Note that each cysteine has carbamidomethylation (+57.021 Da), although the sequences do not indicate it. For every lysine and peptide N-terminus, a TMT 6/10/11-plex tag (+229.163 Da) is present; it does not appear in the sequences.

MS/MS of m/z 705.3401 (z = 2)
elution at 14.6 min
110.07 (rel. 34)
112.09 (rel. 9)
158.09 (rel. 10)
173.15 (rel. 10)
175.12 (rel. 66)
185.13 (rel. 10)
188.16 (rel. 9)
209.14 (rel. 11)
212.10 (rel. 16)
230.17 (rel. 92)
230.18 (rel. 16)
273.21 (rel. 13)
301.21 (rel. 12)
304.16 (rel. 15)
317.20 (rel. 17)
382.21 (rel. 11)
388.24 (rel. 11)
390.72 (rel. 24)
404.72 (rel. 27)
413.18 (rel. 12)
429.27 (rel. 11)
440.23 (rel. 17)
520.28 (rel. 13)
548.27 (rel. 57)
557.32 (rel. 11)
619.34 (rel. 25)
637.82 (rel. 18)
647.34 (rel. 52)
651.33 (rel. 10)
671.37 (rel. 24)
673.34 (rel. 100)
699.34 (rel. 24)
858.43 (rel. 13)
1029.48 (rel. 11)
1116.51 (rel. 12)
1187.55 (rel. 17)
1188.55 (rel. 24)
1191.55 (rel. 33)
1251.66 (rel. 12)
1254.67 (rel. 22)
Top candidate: SACVPNM[Oxidation]TER
How sure: almost certain, 99%
Other candidates: -
Molecular formula: C53[13C]4H97N16[15N]O20S2
Monoisotopic mass: 1408.6642 Da
Matched intensity: 55%
Residues whose order the peaks leave open: P5-N6, M7-T8
Labelled peaks:
175.12: y1
304.16: y2
317.20: b1
388.24: b2
548.27: b3
647.34: b4
858.43: b6
158.09: y1-NH3
699.34: y6-CH4SO
1029.48: y9-CH4SO
520.28: a3
619.34: a4
673.34: parent-CH4SO++
112.09: immonium R-NH3
230.17: cleaved tag

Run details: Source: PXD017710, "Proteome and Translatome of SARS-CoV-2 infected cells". The biological material was derived from Homo sapiens. Conditions of this sample: run type: fraction series; material: cells; fraction: 3. Proteolytic enzyme: trypsin. The measurements used Q Exactive HF as the mass spectrometer and HCD for fragmentation.